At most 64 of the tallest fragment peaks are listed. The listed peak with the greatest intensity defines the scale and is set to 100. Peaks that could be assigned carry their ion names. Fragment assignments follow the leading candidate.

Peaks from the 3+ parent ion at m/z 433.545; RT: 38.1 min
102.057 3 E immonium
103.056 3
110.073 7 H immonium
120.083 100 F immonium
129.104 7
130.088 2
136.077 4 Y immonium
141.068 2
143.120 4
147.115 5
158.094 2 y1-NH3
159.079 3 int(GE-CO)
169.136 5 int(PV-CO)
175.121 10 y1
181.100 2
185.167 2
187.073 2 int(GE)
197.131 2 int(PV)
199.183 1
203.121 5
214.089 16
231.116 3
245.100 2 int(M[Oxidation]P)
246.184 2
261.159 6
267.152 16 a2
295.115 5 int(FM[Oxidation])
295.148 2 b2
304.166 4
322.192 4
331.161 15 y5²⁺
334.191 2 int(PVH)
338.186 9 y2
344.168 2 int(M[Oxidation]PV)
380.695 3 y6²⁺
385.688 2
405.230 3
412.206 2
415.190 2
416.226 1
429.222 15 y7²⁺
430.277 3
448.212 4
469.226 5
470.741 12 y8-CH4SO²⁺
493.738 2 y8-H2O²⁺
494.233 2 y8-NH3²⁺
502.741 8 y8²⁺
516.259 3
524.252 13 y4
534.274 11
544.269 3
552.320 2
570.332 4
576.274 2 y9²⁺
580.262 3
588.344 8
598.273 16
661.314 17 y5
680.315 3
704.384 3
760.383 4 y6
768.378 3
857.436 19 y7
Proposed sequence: FFM[Oxidation]PVHGEYR [almost certain]
Modified residues: oxidation on M3
Molecular formula: C61H83N15O15S
Explained intensity: 66%
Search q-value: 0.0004
Stretches of unproven order: G7-E8

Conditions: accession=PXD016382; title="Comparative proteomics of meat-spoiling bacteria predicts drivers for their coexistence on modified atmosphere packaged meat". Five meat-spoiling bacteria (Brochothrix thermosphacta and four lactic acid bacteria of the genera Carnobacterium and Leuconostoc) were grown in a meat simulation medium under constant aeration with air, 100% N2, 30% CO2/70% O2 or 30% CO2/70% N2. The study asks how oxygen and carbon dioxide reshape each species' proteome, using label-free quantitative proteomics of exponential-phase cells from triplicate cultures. enzyme=trypsin. The instrument in this experiment was Q Exactive HF-X; ions were fragmented by HCD.